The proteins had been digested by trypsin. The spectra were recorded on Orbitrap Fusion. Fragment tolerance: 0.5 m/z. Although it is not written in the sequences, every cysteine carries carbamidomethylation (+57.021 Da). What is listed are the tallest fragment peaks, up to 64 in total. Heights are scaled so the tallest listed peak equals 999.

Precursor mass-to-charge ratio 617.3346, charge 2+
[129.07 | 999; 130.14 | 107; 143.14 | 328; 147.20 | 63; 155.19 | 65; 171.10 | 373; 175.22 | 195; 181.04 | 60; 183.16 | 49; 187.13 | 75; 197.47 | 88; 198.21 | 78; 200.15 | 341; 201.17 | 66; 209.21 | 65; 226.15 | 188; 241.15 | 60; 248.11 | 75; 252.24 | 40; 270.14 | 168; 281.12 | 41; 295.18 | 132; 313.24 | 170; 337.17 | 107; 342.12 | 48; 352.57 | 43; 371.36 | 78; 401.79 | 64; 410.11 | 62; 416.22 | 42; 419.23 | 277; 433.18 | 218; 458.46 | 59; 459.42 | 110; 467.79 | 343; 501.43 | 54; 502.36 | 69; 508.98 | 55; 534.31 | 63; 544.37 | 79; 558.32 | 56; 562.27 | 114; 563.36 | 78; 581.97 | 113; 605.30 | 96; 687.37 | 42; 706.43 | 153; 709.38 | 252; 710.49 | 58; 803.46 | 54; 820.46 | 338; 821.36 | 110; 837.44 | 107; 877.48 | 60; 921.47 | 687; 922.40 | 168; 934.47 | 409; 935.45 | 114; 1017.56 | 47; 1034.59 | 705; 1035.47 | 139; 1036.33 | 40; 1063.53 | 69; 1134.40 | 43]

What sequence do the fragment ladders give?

At charge 2+, a precursor m/z of 617.3346 gives a neutral mass of 1232.655 Da.

y series from the C-terminal end, starting value H2O + H+ (19.018):
y1 175.22: +156.20 = R
y3 419.23: +244.01 = possibly D + E, or F + P, or L/I + M, or M(+15.99) + P
y4 534.31: +115.08 = D
y5 605.30: +70.99 = A
y6 706.43: +101.13 = T
y7 820.46: +114.03 = N
y8 921.47: +101.01 = T
y9 1034.59: +113.12 = L/I
How far from the last y ion to MH+? 199.07 = possibly A + K/Q

b fragments, read from the N-terminus, starting with one proton (1.007):
b2 200.15: +199.14 = possibly A + K/Q
b3 313.24: +113.09 = L/I

Putting the steps together: <199.14>LTNTAD<244.01>R. This is not a full sequence. Leu and Ile weigh the same, so both are written L.

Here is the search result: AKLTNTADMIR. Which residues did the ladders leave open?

199.14: AK, 199.132 by calculation
244.01: MI, 244.125 by calculation
Whole peptide: calculated 1232.655 Da, measured 1232.655.

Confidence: high
Marked peaks:
y1: 175.22
b2-NH3: 183.16
b2: 200.15
y2-H2O: 270.14
b3-H2O: 295.18
b3: 313.24
y7-H2O++: 401.79
y3: 419.23
y4: 534.31
y10++: 581.97
y5: 605.30
y6: 706.43
y7-NH3: 803.46
y7: 820.46
y7 13C: 821.36
y8: 921.47
y8 13C: 922.40
y9-NH3: 1017.56
y9: 1034.59
y9 13C: 1035.47